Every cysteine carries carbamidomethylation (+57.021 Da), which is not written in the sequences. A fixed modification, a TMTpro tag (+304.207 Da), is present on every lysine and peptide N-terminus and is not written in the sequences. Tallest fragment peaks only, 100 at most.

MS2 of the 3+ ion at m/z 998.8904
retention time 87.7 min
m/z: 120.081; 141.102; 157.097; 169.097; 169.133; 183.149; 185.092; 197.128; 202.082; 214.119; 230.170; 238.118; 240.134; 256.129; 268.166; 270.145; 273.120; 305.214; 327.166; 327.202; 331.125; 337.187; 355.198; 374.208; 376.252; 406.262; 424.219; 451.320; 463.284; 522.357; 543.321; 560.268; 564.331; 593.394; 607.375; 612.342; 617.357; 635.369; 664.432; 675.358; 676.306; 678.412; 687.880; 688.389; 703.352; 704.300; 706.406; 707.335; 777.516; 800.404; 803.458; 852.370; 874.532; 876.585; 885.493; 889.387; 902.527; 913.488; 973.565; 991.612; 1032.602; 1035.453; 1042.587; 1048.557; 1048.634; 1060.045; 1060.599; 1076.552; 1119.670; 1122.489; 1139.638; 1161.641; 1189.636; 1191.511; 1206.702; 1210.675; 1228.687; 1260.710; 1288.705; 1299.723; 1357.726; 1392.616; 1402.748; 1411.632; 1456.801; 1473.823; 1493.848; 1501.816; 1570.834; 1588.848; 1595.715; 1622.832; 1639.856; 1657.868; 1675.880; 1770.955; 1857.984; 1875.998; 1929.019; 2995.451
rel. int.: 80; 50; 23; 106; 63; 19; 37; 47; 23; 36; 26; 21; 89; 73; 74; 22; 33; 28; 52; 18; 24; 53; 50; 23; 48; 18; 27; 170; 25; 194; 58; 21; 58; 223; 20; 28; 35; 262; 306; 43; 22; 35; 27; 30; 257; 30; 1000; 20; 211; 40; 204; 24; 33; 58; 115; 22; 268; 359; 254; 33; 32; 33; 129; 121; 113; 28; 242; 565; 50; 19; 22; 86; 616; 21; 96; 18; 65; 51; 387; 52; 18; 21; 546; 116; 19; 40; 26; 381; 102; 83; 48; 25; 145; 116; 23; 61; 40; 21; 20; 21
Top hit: THCPIYLVNVSSISAGDVIAAAK
Match confidence: near certain
Bonds covered: 22 of 22 | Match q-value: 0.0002
Annotated peaks:
y1+	451.320
y2+	522.357
y3+	593.394
y4+	664.432
y5+	777.516
y6+	876.585
y7+	991.612
y8+	1048.634
y9+	1119.670
y10+	1206.702
y13+	1493.848
b1+	406.262
b2+	543.321
b3+	703.352
b4+	800.404
b5+	913.488
b6+	1076.552
b7+	1189.636
b8+	1288.705
b9+	1402.748
b10+	1501.816
b11+	1588.848
b12+	1675.880
b14+	1875.998
b17++	1060.045
b11-H2O+	1570.834
b12-H2O+	1657.868
b13-H2O+	1770.955
b14-H2O+	1857.984
b15-H2O+	1929.019
a3+	675.358
a5+	885.493
a6+	1048.557
a7+	1161.641
a8+	1260.710
a10+	1473.823
internal VN	214.119
internal LVN	327.202
internal SAGD	331.125
internal PIY	374.208
tag ion	305.214

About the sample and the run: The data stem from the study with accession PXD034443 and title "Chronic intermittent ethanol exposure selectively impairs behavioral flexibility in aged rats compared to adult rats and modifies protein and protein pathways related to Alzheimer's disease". The sample was obtained from Rattus norvegicus. Conditions of this sample: material: hippocampus; time: young adult (8 weeks old at start); tmt mix: ethanol gavage and water gavage rats; fraction: 12. Proteins were cut into peptides with trypsin. Data were collected on Q Exactive HF.